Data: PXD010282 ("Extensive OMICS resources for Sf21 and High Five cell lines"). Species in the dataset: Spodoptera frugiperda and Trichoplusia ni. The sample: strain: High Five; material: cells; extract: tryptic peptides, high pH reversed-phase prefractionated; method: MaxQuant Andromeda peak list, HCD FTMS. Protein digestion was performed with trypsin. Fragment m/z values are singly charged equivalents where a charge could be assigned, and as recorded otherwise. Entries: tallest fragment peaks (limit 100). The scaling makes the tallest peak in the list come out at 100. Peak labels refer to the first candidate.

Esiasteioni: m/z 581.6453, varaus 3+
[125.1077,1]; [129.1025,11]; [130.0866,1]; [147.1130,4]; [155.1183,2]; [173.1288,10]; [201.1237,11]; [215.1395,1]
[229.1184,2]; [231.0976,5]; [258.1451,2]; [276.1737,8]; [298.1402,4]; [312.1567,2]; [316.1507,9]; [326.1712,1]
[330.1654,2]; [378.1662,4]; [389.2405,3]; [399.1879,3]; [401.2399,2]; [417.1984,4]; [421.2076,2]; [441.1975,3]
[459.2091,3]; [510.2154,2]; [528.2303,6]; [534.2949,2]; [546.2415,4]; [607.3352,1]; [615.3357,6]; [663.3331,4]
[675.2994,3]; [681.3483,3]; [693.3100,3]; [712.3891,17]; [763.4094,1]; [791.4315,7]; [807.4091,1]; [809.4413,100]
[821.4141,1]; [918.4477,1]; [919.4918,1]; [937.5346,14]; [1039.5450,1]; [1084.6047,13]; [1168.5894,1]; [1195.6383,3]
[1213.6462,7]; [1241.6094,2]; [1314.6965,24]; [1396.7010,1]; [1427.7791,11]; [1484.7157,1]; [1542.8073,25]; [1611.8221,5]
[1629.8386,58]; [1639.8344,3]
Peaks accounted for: 129.1025 y1-H2O, 130.0866 y1-NH3, 147.1130 y1, 173.1288 a2, 201.1237 b2, 215.1395 IT internal, 229.1184 DI internal, 231.0976 TE internal, 258.1451 y2-H2O, 298.1402 b3-H2O, 312.1567 DIT-H2O internal, 316.1507 b3, 330.1654 DIT internal, 378.1662 TEF internal, 389.2405 y3, 417.1984 SDIT internal, 421.2076 PPPE internal, 459.2091 DITE internal, 534.2949 y9-NH3²⁺, 615.3357 y5, 663.3331 PPPELE internal, 712.3891 y6, 791.4315 y7-H2O, 809.4413 y7, 937.5346 y8, 1084.6047 y9, 1195.6383 y10-H2O, 1213.6462 y10, 1314.6965 y11, 1427.7791 y12, 1542.8073 y13, 1611.8221 y14-H2O, 1629.8386 y14
Leading candidate: LSDITEFKPPPELEK
How sure: near certain
Monoisotopic mass: 1741.9138 Da; Mass error: +0.1 ppm; Bonds covered: 12 of 14; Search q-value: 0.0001; Order not shown by the fragments: P11-E12, L13-E14